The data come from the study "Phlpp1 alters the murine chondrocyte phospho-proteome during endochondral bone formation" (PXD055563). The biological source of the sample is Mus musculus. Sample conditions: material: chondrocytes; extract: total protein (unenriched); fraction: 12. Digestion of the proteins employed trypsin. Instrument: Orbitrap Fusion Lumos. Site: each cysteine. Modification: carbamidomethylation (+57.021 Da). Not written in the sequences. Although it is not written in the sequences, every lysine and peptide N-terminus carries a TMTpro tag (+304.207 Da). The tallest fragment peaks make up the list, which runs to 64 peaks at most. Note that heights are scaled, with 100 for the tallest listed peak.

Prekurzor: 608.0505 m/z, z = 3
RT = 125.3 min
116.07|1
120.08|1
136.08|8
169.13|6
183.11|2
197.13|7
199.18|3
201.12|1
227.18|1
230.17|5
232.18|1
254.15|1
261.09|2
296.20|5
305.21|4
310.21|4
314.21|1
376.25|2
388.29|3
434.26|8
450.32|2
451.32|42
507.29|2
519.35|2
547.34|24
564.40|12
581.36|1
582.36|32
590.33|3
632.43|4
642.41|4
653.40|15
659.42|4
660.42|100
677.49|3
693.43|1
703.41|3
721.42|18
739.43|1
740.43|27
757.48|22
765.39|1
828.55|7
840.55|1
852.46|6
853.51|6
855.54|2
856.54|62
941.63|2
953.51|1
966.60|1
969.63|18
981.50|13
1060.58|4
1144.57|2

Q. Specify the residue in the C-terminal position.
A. Residue: lysine (K).

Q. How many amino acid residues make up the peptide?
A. The peptide is 11 residues long.

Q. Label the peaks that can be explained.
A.
* 660.42 = b3
* 856.54 = b5
* 451.32 = y1
* 582.36 = y2
* 740.43 = y4
* 547.34 = b2
* 757.48 = b4
* 969.63 = b6
* 653.40 = y3
* 434.26 = b1
* 197.13 = int PV
* 828.55 = a5
* 169.13 = int PV-CO
* 853.51 = y5
* 296.20 = int LIS-H2O
* 310.21 = int LPV
* 632.43 = a3
* 305.21 = intact tag
* 642.41 = b3-H2O
* 199.18 = int LL-CO
* 519.35 = a2
* 183.11 = int IS-H2O
* 941.63 = a6
* 201.12 = int IS
* 966.60 = y6
* 227.18 = int LL
* 314.21 = int LIS

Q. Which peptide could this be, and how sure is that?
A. ELLPVLISAMK
Match confidence: 99%
Further peaks fit a co-eluting peptide: AMTLMEYLIK/3 at m/z 607.69, with b2 507.29, y2 564.40, y3 677.49, b4 721.42, y4 840.55, b5 852.46, b6 981.50, b7 1144.57